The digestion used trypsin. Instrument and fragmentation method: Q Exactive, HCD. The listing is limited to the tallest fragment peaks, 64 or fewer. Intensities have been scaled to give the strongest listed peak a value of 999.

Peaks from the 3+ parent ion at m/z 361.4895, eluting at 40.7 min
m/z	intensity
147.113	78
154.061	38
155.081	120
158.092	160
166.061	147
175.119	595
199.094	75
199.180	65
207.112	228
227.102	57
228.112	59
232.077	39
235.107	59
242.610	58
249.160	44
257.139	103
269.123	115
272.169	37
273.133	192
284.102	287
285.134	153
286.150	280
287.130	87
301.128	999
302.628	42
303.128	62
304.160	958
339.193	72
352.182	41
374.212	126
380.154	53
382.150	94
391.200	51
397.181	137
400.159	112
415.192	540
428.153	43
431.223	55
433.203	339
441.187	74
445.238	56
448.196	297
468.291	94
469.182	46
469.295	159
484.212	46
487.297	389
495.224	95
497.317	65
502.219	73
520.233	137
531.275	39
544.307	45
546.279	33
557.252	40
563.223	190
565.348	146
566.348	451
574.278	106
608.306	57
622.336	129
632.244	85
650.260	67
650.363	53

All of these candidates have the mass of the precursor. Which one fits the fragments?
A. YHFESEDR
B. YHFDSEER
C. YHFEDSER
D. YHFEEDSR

B (YHFDSEER). Totals of matched b and y ions: 3 for A, 8 for B, 5 for C and 3 for D.

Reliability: very strong, 99%
Matched peaks:
175.119 y1
304.160 y2
433.203 y3
520.233 y4
301.128 b2
448.196 b3
563.223 b4
650.260 b5
158.092 y1-NH3
286.150 y2-H2O
415.192 y3-H2O
502.219 y4-H2O
632.244 b5-H2O
273.133 a2
257.139 int(HF-CO)
285.134 int(HF)
400.159 int(HFD)